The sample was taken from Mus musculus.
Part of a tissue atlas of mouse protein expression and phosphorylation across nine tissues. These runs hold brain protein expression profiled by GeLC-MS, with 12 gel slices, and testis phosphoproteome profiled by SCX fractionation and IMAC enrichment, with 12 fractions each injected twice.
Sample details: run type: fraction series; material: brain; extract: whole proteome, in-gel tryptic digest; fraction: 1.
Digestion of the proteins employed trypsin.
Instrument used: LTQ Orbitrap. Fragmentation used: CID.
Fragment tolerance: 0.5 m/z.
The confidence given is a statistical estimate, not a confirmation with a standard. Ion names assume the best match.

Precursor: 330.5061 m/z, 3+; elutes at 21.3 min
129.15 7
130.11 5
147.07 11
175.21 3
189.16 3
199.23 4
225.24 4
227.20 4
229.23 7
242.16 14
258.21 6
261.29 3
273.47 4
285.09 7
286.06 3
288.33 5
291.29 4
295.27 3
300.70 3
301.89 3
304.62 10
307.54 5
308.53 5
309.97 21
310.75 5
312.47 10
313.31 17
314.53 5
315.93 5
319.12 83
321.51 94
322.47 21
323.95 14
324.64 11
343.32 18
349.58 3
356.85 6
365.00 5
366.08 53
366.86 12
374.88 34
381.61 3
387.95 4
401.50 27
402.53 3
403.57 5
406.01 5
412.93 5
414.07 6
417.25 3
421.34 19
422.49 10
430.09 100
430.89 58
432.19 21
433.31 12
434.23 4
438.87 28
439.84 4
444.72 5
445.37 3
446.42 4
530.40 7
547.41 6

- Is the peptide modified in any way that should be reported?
  No, none.

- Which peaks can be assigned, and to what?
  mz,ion
147.07,y1
258.21,b2
366.08,b6(2+)
242.16,y2-18 or b4-18(2+)
324.64,precursor-18(3+)

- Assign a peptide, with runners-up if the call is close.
  QESRNDLK
Chance of being right: 85%
Alternative assignments: n/a

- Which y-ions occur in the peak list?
  y1.